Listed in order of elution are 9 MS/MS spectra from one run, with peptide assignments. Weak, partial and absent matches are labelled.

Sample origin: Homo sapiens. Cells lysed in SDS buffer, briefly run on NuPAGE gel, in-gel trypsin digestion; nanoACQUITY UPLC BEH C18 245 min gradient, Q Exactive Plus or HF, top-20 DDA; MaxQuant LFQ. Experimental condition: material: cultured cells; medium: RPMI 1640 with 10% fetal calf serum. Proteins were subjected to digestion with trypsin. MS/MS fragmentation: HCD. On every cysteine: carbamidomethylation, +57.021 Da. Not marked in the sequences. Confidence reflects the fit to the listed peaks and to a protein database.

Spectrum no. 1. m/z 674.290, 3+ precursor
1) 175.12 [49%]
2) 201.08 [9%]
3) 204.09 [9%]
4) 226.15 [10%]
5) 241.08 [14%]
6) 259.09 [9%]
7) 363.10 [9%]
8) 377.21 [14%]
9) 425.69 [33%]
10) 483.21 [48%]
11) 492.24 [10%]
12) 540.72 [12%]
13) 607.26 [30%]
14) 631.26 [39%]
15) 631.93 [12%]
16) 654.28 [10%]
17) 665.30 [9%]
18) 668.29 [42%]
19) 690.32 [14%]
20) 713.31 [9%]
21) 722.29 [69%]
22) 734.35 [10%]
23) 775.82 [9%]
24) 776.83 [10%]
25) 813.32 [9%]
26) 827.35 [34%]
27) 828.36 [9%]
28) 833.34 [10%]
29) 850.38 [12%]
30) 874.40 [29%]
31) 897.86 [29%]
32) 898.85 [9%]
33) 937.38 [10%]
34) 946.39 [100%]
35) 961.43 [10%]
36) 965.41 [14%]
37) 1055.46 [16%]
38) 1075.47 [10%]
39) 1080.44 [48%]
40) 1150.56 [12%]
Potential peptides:
1. KPEDNENLDDKDDDTTR selected as M+1 0.90
Calculated mass: 2018.8665 Da
Ions assigned: 175.12: y1 | 226.15: b2 | 377.21: y3 | 425.69: y7(2+) | 483.21: y8(2+) | 492.24: y4 | 540.72: y9(2+) | 607.26: y5 | 631.26: y16(3+) | 654.28: y11(2+) | 668.29: prec-17(3+) | 713.31: b6 | 722.29: y6 | 775.82: y13(2+) | 813.32: b14-18(2+) | 827.35: b7 | 833.34: y14(2+) | 850.38: y7 | 897.86: y15(2+) | 937.38: y16-18(2+) | 946.39: y16(2+) | 965.41: y8 | 1055.46: b9 | 1080.44: y9

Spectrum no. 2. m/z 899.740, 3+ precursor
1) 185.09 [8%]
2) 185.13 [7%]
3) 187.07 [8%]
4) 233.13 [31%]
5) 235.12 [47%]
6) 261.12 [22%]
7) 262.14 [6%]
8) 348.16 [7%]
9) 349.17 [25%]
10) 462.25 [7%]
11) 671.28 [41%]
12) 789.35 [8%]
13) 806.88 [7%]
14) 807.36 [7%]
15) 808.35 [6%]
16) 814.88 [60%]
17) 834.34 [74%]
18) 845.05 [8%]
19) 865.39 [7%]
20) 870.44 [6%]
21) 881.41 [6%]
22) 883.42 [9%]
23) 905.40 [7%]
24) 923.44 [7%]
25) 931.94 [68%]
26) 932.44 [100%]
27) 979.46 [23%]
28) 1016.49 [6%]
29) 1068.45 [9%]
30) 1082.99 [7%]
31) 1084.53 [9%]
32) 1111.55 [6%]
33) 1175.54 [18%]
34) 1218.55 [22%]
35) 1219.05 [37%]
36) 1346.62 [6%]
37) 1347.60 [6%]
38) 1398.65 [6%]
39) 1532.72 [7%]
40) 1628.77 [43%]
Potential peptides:
1. YPSGGAWDPHPGQGFGESMYLLSDK selected as M+1 0.90
Calculated mass: 2695.2013 Da
Ions assigned: 185.09: PS internal | 187.07: GE internal | 233.13: a2 | 235.12: PH internal | 261.12: b2 | 262.14: y2 | 348.16: b3 | 349.17: y3 | 462.25: y4 | 814.88: y15(2+) | 834.34: b8 | 845.05: y24(3+) | 883.42: y16(2+) | 923.44: y17-17(2+) | 931.94: y17(2+) | 932.44: y17(2+) iso1 | 1068.45: b10 | 1218.55: y23(2+) | 1219.05: y23(2+) iso1 | 1346.62: y12 | 1628.77: y15

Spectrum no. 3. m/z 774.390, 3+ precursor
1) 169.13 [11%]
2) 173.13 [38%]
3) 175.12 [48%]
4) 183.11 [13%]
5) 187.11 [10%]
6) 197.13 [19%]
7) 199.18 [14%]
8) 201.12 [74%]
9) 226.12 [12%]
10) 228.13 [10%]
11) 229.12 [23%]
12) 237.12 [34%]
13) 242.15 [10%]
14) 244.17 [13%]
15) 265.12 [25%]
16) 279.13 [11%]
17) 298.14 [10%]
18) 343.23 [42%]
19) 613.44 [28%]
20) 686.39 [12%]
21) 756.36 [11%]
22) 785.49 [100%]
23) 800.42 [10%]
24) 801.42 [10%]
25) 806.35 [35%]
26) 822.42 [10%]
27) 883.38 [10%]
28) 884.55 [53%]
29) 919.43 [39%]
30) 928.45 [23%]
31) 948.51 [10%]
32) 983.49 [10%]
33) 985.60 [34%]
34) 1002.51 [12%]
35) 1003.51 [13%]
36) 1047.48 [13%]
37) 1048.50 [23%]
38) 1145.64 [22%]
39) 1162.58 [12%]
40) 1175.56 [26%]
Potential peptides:
1. TYFAHDALQQCTVGDIVLLR selected as M+1 0.55
2. TYFAHDALQQ[+0.9840]CTVGDIVLLR 0.35
Ions assigned (best match): 173.13: TV-28 internal | 175.12: y1 | 183.11: TV-18 internal | 201.12: TV internal | 229.12: DI internal | 237.12: a2 | 242.15: LQ internal | 265.12: b2 | 613.44: y5 | 785.49: y7 | 806.35: b7 | 884.55: y8 | 919.43: b8 | 985.60: y9 | 1047.48: b9 | 1145.64: y10 | 1175.56: b10

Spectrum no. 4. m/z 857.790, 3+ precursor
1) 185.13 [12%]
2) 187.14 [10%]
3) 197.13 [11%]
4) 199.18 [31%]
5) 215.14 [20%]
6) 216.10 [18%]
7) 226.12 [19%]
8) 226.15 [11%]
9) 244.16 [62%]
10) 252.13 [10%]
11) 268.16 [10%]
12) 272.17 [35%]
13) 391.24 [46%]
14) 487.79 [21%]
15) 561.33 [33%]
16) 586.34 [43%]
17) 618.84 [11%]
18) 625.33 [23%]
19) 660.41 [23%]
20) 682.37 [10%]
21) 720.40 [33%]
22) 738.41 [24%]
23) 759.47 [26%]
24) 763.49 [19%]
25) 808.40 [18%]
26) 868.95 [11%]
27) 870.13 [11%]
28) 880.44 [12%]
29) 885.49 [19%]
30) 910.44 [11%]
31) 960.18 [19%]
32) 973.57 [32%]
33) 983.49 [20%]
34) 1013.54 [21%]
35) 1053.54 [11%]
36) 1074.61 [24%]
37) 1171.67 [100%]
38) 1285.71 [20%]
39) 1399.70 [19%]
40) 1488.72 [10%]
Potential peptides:
1. EGNKPVLFQGNTNPTDVVVAVFPK selected as M+1 0.80
Ions assigned: 197.13: PV internal | 216.10: NT internal | 226.15: y2-18 | 244.16: y2 | 391.24: y3 | 561.33: y5 | 586.34: y11(2+) | 625.33: b6 | 660.41: y6 | 720.40: b7-18 | 738.41: b7 | 759.47: y7 | 885.49: b8 | 973.57: y9 | 1013.54: b9 | 1053.54: b10-17 | 1074.61: y10 | 1171.67: y11 | 1285.71: y12 | 1399.70: b13

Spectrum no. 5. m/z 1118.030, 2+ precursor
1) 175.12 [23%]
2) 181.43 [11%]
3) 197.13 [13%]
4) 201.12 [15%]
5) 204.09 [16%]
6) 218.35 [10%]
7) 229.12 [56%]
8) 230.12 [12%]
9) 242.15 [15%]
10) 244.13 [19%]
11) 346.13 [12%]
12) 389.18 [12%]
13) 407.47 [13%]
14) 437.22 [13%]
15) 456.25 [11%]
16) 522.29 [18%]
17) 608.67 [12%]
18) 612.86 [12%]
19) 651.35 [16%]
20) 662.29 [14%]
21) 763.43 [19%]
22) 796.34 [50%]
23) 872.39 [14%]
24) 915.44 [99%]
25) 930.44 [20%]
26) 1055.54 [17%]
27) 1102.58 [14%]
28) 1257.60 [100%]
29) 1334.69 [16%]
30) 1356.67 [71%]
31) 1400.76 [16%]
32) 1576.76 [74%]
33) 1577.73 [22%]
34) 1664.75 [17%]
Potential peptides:
1. IDIDNSGYVSDYELQDLFK selected as M+1 0.90
Calculated mass: 2233.0427 Da
Ions assigned: 201.12: a2 | 229.12: b2 | 242.15: LQ internal | 522.29: y4 | 763.43: y6 | 1055.54: y8 | 1257.60: y10 | 1356.67: y11 | 1576.76: y13

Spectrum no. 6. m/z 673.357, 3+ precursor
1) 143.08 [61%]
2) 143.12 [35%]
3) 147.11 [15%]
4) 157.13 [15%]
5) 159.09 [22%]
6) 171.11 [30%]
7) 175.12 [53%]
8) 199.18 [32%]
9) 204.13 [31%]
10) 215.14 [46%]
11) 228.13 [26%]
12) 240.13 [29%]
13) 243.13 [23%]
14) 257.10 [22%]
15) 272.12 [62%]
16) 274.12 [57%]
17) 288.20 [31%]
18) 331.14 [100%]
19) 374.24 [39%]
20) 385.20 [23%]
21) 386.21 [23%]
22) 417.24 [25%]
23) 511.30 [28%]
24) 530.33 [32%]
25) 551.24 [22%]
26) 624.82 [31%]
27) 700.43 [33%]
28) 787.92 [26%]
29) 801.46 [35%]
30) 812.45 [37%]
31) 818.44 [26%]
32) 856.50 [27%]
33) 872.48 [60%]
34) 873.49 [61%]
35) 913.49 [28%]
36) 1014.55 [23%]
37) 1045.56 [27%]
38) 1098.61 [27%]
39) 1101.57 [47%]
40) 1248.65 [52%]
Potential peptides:
1. LCGIVGGIFSTTGMLHGIGK 0.99
Calculated mass: 2017.0489 Da
Ions assigned: 147.11: y1 | 204.13: y2 | 228.13: GGI internal | 274.12: b2 | 331.14: b3 | 374.24: y4 | 511.30: y5 | 624.82: y12(2+) | 787.92: y16(2+) | 812.45: y8 | 913.49: y9 | 1014.55: y10 | 1101.57: y11 | 1248.65: y12

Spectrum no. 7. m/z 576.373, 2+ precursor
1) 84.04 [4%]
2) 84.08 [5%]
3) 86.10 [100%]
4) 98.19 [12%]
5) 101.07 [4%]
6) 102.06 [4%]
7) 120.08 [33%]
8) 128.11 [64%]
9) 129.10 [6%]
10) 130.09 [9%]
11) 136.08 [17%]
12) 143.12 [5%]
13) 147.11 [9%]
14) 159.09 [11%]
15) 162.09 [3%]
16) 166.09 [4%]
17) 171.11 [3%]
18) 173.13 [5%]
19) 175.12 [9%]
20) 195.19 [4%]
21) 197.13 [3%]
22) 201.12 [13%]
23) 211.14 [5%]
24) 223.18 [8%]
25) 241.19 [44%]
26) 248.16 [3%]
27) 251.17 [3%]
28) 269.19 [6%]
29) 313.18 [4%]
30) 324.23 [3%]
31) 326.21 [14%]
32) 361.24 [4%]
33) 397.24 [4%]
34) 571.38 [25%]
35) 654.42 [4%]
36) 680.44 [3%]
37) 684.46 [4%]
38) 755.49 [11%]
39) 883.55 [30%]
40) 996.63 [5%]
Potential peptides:
1. [+42.0106]-LLGAALPLLTK 0.99
Calculated mass: 1150.7325 Da
Ions assigned: 84.08: imm K-17 | 86.10: imm L/I | 128.11: a1 | 129.10: y1-18 | 130.09: y1-17 | 143.12: LG-28 internal | 147.11: y1 | 171.11: LG internal | 211.14: LP internal | 241.19: a2 | 248.16: y2 | 251.17: b2-18 | 269.19: b2 | 313.18: LGAA internal | 324.23: LPL internal | 326.21: b3 | 361.24: y3 | 397.24: b4 | 571.38: y5 | 684.46: y6 | 755.49: y7 | 883.55: y9 | 996.63: y10

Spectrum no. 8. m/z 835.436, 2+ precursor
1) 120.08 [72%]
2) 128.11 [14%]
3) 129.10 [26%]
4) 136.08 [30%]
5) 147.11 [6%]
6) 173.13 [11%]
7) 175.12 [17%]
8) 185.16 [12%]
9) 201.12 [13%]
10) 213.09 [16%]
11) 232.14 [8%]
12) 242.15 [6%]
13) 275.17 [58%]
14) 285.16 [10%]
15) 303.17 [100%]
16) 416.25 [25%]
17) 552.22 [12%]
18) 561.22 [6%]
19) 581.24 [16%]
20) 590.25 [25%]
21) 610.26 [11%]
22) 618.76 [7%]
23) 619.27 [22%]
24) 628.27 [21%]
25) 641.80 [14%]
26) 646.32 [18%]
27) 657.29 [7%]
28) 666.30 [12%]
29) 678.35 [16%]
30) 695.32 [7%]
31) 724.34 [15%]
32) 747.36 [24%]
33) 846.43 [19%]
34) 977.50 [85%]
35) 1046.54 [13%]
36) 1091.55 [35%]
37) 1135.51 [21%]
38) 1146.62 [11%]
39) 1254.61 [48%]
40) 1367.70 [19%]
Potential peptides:
1. [+42.0106]-LFIYNPTTGEFLGR 0.99
Calculated mass: 1668.8512 Da
Ions assigned: 120.08: imm F | 128.11: a1 | 136.08: imm Y | 175.12: y1 | 232.14: y2 | 275.17: a2 | 285.16: b2-18 | 303.17: b2 | 416.25: b3 | 678.35: y6 | 977.50: y9 | 1091.55: y10 | 1254.61: y11 | 1367.70: y12

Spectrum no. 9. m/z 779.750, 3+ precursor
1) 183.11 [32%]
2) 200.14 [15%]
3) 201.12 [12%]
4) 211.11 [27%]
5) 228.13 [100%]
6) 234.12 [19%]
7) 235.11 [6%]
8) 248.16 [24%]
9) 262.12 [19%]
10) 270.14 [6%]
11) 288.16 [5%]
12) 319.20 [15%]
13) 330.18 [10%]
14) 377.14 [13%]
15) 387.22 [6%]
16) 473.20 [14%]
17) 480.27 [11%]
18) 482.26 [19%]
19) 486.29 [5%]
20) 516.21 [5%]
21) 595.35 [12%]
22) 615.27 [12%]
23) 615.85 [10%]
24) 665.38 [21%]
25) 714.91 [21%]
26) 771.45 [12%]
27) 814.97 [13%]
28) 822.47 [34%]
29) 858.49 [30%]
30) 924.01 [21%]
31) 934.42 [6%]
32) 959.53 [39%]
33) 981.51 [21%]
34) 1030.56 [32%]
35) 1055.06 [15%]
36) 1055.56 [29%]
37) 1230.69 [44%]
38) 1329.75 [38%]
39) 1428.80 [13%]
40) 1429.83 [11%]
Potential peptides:
1. INFDMSSLVVSLAHGAVIYATK selected as M+1 0.90
Calculated mass: 2335.2246 Da
Ions assigned: 183.11: SL-18 internal | 200.14: a2 | 201.12: SL internal | 211.11: b2-17 | 228.13: b2 | 234.12: NF-28 internal | 235.11: YA internal | 248.16: y2 | 262.12: NF internal | 270.14: SSL-18 internal | 288.16: SSL internal | 319.20: y3 | 377.14: NFD internal | 387.22: SSLV internal | 473.20: b4-17 | 480.27: y9(2+) | 482.26: y4 | 595.35: y5 | 615.85: y12(2+) | 665.38: y13(2+) | 714.91: y14(2+) | 771.45: y15(2+) | 814.97: y16(2+) | 822.47: y8 | 858.49: y17(2+) | 924.01: y18(2+) | 959.53: y9 | 981.51: y19(2+) | 1030.56: y10 | 1055.06: y20(2+) | 1055.56: y20(2+) iso1 | 1230.69: y12 | 1329.75: y13 | 1428.80: y14